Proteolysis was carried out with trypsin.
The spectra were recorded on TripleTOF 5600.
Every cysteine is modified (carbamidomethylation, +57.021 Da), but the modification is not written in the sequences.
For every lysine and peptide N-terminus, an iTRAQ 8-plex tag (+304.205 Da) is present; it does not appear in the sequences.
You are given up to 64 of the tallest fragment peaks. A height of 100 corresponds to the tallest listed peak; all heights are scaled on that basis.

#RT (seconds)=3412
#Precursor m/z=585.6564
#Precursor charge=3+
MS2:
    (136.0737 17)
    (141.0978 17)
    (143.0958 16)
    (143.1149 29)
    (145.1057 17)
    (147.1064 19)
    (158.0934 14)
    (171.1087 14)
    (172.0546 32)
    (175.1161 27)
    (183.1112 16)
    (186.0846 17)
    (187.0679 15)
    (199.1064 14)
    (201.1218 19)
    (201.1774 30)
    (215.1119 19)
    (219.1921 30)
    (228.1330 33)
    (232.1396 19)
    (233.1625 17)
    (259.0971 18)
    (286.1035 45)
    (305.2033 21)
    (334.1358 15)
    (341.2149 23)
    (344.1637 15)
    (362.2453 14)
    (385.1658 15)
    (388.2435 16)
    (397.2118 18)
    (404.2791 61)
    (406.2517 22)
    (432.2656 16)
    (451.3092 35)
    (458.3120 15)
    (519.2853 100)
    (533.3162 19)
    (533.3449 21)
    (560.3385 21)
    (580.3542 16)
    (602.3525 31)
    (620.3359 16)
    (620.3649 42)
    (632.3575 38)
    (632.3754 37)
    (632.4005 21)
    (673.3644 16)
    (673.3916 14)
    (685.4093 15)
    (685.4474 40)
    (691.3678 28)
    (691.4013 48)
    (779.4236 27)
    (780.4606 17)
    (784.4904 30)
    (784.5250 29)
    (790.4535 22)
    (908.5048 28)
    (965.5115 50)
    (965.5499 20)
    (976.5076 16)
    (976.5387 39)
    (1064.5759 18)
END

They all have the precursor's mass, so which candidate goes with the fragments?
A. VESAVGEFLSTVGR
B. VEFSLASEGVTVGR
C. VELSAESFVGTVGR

A = VESAVGEFLSTVGR. Matches (b and y ions) = 12 for A, 4 for B and 4 for C.

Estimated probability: 99%
Fragment assignments:
158.09: y(1)-NH3+
175.12: y(1)+
215.11: y(2)-NH3+
228.13: internal AVG
232.14: y(2)+
404.28: b(1)+
519.29: y(5)+
533.32: b(2)+
602.35: b(3)-H2O+
620.36: b(3)+
632.38: y(6)+
673.39: b(4)-H2O+
691.40: b(4)+
790.45: b(5)+
965.51: y(9)+
976.54: b(7)+
1064.58: y(10)+